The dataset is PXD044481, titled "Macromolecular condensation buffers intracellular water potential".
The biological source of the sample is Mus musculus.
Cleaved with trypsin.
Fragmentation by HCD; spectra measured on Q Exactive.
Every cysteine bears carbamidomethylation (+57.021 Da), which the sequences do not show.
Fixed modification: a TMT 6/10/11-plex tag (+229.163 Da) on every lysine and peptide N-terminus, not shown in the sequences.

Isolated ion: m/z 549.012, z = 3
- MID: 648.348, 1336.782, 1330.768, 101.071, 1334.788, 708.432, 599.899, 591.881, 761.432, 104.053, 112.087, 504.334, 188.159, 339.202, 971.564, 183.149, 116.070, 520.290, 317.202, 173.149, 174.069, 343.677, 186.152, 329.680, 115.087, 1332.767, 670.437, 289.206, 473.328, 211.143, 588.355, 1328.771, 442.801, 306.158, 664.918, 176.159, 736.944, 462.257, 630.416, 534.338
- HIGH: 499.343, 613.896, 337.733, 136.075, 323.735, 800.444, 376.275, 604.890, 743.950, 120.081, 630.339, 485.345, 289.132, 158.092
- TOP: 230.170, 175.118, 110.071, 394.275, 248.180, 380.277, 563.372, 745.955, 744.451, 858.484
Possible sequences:
1. SKLPLQTIMR | 0.99
Modified residues: only the fixed ones
Explained intensity: 49%
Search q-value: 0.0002
Precursor neutral mass: 1644.014 Da
Order not fixed by the main ion series: none
Labelled peaks: 101.071 is imm(Q) | 104.053 is imm(M) | 112.087 is imm(R-17) | 158.092 is y1-17 | 175.118 is y1 | 230.170 is whole tag | 289.132 is y2-17 | 289.206 is a1 | 306.158 is y2 | 317.202 is b1 | 337.733 is b2(2+) | 339.202 is internal PLQ | 394.275 is b3(2+) | 442.801 is b4(2+) | 499.343 is b5(2+) | 520.290 is y4 | 563.372 is b6(2+) | 604.890 is b7-18(2+) | 613.896 is b7(2+) | 630.339 is y5-18 | 648.348 is y5 | 664.918 is y9(2+) | 670.437 is b8(2+) | 761.432 is y6 | 858.484 is y7 | 971.564 is y8